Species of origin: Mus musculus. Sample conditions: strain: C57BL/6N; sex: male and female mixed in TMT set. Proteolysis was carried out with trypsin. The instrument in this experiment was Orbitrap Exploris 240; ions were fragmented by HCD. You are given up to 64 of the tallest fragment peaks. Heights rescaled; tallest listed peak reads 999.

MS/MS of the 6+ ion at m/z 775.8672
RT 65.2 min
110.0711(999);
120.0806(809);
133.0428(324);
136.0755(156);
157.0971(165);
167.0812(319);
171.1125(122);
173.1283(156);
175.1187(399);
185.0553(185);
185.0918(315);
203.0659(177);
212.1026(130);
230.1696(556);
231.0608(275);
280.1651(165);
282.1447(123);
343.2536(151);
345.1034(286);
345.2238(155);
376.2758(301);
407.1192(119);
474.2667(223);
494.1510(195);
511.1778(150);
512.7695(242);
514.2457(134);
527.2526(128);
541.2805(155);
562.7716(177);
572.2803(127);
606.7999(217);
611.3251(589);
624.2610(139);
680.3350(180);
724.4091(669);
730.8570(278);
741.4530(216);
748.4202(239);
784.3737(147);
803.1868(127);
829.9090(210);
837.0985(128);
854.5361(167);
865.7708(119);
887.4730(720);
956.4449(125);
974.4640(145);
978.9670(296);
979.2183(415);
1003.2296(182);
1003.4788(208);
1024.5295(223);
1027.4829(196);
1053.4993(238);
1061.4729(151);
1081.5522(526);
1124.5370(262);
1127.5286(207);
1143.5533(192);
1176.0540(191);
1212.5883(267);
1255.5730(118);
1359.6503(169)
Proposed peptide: DDNPSLPPFERPEAEAMC[+57.0215]TSFK[+229.1629]ENPTTFMGHYLHEVAR
Reliability: 0.90
Modifications: carbamidomethylation on C18 and a TMT 6/10/11-plex tag on K22
Share of listed intensity explained: 64%
Organism: Mus musculus
Interpreted peaks: 110.0711 (imm. H) | 120.0806 (imm. F) | 887.4730 (y7+) | 724.4091 (y6+) | 611.3251 (y5+) | 230.1696 (whole tag) | 1081.5522 (y9+) | 175.1187 (y1+) | 133.0428 (imm. C(cam)) | 167.0812 (PS-H2O internal) | 185.0918 (PS internal) | 345.1034 (b3+) | 730.8570 (y12++) | 231.0608 (b2+) | 1212.5883 (y10+) | 512.7695 (y8++) | 748.4202 (FK[+229.1629]EN internal) | 474.2667 (y4+) | 1024.5295 (y8+) | 606.7999 (y10++) | 829.9090 (y14++) | 680.3350 (y11++) | 203.0659 (a2+) | 1359.6503 (y11+) | 157.0971 (PS-CO internal) | 136.0755 (imm. Y) | 541.2805 (y9++) | 345.2238 (y3+) | 511.1778 (b5-H2O+) | 624.2610 (b6-H2O+) | 212.1026 (NP internal) | 171.1125 (VA internal)